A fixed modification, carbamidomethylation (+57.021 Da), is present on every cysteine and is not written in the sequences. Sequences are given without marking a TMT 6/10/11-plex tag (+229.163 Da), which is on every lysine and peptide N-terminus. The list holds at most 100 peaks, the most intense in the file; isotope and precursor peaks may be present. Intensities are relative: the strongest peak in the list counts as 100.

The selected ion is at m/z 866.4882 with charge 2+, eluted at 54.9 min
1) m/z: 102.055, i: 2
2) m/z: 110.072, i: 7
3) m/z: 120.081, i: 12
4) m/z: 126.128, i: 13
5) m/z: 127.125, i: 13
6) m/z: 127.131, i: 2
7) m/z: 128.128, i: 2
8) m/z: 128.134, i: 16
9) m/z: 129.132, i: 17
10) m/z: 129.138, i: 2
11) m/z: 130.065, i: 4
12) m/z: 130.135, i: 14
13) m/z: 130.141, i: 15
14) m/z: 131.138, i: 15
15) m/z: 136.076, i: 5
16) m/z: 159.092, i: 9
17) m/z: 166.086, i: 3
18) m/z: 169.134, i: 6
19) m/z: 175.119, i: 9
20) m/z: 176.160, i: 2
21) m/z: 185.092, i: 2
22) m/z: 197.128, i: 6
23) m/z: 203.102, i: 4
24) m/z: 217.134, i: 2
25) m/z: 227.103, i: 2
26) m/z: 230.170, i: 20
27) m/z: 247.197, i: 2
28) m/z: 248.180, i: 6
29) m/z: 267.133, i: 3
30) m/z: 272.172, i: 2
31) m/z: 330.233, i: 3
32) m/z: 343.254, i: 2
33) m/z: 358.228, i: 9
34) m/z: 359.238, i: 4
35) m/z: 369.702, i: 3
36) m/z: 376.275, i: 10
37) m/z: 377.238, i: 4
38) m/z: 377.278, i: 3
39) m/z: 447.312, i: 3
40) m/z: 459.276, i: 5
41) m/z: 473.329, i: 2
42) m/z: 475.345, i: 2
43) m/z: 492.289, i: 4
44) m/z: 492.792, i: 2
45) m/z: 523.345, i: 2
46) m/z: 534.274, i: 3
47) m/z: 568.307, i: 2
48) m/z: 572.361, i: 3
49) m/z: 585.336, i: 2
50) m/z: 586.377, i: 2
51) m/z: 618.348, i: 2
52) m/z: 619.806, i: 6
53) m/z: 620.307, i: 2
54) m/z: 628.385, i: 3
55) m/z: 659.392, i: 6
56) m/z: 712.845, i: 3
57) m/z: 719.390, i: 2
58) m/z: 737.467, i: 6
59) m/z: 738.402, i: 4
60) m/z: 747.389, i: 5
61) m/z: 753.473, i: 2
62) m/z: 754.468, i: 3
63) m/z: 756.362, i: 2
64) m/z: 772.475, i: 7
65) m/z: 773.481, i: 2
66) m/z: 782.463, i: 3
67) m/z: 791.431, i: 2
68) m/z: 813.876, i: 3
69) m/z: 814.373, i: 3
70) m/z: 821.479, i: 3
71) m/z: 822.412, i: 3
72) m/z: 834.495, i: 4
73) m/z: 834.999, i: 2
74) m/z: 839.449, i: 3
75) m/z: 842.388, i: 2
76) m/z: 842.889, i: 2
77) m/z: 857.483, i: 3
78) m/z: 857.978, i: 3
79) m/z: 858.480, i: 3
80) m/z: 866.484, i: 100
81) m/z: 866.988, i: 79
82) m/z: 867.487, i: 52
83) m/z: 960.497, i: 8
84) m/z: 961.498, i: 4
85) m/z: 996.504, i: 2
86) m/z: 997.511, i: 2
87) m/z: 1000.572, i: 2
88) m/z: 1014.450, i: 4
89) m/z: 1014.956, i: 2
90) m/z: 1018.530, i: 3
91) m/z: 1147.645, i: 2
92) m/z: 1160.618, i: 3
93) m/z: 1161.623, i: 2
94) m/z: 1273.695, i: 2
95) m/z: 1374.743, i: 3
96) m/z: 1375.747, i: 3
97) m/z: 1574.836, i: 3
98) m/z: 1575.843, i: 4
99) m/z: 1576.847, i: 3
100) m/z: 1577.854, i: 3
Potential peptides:
#1 QTLSLPMFPELAR [0.99]
Elemental formula: C76[13C]4H131N18[15N]O21S
Calculated mass: 1730.9592 Da
Bonds covered: 9 of 12
Protein match: DegT/DnrJ/EryC1/StrS family aminotransferase (E8L03_01805, A0ABX6NAX2)
Protein positions: 340-352
Stretches of unproven order: P6-M7, P9-E10, L11-A12
Ions assigned:
* 102.055 = immonium E
* 120.081 = immonium F
* 126.128 = reporter ion
* 127.125 = reporter ion
* 127.131 = reporter ion
* 128.128 = reporter ion
* 128.134 = reporter ion
* 129.132 = reporter ion
* 129.138 = reporter ion
* 130.135 = reporter ion
* 130.141 = reporter ion
* 131.138 = reporter ion
* 175.119 = y1+
* 230.170 = intact tag
* 330.233 = a1+
* 358.228 = b1+
* 359.238 = y3+
* 459.276 = b2+
* 568.307 = y5-NH3+
* 572.361 = b3+
* 585.336 = y5+
* 659.392 = b4+
* 754.468 = b5-H2O+
* 772.475 = b5+
* 773.481 = b5+ iso1
* 857.483 = prec-H2O++
* 857.978 = prec-H2O++ iso1
* 858.480 = prec-H2O++ iso2
* 866.484 = prec++
* 866.988 = prec++ iso1
* 867.487 = prec++ iso2
* 960.497 = y8+
* 961.498 = y8+ iso1
* 1000.572 = b7+
* 1147.645 = b8+
* 1160.618 = y10+
* 1161.623 = y10+ iso1
* 1273.695 = y11+
* 1374.743 = y12+
* 1375.747 = y12+ iso1

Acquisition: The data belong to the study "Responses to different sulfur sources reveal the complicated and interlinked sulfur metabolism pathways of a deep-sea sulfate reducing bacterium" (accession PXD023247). The biological material was derived from Oceanidesulfovibrio marinus. Experimental condition: run type: fraction series; strain: CS1; material: cells. The enzyme used for digestion was trypsin. The instrument was Q Exactive Plus, and the fragmentation method was HCD.